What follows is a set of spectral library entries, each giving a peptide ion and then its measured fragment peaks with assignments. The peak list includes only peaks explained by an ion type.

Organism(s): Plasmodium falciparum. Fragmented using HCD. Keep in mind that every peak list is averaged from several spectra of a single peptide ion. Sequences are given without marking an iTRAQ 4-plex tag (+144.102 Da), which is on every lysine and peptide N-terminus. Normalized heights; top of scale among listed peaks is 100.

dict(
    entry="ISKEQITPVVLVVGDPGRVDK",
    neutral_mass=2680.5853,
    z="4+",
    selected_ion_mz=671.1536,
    mz_array=np.array([408.247,437.767,535.827,815.488,291.216,544.834,642.893,494.309,649.883,797.478,692.428,543.804,525.279,197.129,699.417,169.134,296.198,748.967,874.526,373.737,145.109,409.281,494.271,213.160,508.350,399.734,1086.604,1088.661,746.469,848.502,185.165,584.354,1070.651,987.530,987.613,847.999,505.313,666.902,617.340,808.808]),
    intensity_array=np.array([100,31,26,22,18,18,17,17,14,13,11,11,10,10,9,9,8,6,5,5,4,4,4,4,3,3,3,3,3,3,3,3,2,2,2,2,2,2,2,2]),
    assignment=["y6²⁺","b5²⁺","b7-H2O²⁺","y6","y1","b7²⁺","b9²⁺","b6²⁺","y11²⁺","y14²⁺","b10²⁺","y9²⁺","internal-PGRVD","internal-PV","y12²⁺","internal-PV-CO","internal-PVV","b11²⁺","b5","b4²⁺","tag ion","internal-PVVL","y8²⁺","internal-VL","internal-PVVLV","y6-NH3²⁺","y9","b7","b4","y15²⁺+i","internal-VL-CO","b8-H2O²⁺","b7-H2O","y8","b6","y15²⁺","y3","prec-NH3⁴⁺","internal-SKEQ","y20³⁺"]
)
Match probability: 99%

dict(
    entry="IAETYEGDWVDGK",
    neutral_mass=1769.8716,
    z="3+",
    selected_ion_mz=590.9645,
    mz_array=np.array([159.092,348.237,463.265,291.216,1023.479,136.076,559.324,562.334,541.312,458.275,145.109,851.430,722.387,258.194,704.376,748.413,329.232,230.199,445.254,274.120,694.393,293.114,430.281,908.452,1005.466,265.119,173.056,544.325,531.327,302.115,187.072,237.124]),
    intensity_array=np.array([100,85,77,54,41,37,34,30,28,23,19,13,12,10,9,6,6,5,5,4,4,4,4,4,3,3,3,3,3,3,3,2]),
    assignment=["Imm-W","y2","y3","y1","b8","Imm-Y","b4","y4","b4-H2O","b3","tag ion","b6","b5","b1","b5-H2O","y5","b2","a1","y3-H2O","internal-DW-CO","a5","internal-YE","a3","b7","b8-H2O","internal-TY","internal-GD","y4-H2O","a4","internal-DW","internal-EG","internal-TY-CO"]
)
Match probability: 99%